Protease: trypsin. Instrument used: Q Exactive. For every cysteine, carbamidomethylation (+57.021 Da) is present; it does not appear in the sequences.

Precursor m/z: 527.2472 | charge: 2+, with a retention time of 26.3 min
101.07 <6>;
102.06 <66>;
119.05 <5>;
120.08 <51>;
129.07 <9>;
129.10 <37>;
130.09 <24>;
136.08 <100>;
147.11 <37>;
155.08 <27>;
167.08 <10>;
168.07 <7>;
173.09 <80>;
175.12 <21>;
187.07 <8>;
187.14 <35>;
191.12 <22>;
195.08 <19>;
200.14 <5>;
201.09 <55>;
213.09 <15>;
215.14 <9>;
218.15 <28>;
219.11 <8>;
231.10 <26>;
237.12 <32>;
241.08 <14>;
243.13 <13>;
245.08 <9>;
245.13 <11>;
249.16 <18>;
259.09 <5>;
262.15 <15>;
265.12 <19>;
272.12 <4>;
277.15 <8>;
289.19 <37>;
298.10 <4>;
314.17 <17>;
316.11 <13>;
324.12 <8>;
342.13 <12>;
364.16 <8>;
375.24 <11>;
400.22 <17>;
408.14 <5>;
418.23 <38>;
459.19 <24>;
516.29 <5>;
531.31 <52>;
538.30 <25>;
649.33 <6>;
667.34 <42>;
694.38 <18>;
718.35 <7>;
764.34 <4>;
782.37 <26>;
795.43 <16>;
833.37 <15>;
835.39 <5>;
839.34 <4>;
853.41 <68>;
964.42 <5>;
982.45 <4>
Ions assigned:
* 175.12 = y1 +R
* 262.15 = y2 +S
* 375.24 = y3 +I
* 538.30 = y4 +Y
* 667.34 = y5 +E
* 782.37 = y6 +D
* 853.41 = y7 +A
* 982.45 = y8 +E
* 201.09 = b2 +AE
* 272.12 = b3 +A
* 245.13 = y2-NH3
* 649.33 = y5-H2O
* 835.39 = y7-H2O
* 173.09 = a2
* 298.10 = internal EAD-H2O
* 316.11 = internal EAD
* 408.14 = internal DEY
* 102.06 = immonium E
* 136.08 = immonium Y
Likeliest peptide: AEADEYISR, confident
Mods: none; Formula: C44H68N12O18; Calculated monoisotopic mass: 1052.4775 Da; Explained intensity: 41%; Bonds covered: 8 of 8; Order taken from the database: none
Probably co-isolated: EETYIEAAK/2 at m/z 527.26, with y1 147.11, y2 218.15, b2 259.09, y3 289.19, y4 418.23, y5 531.31, y6 694.38, y7 795.43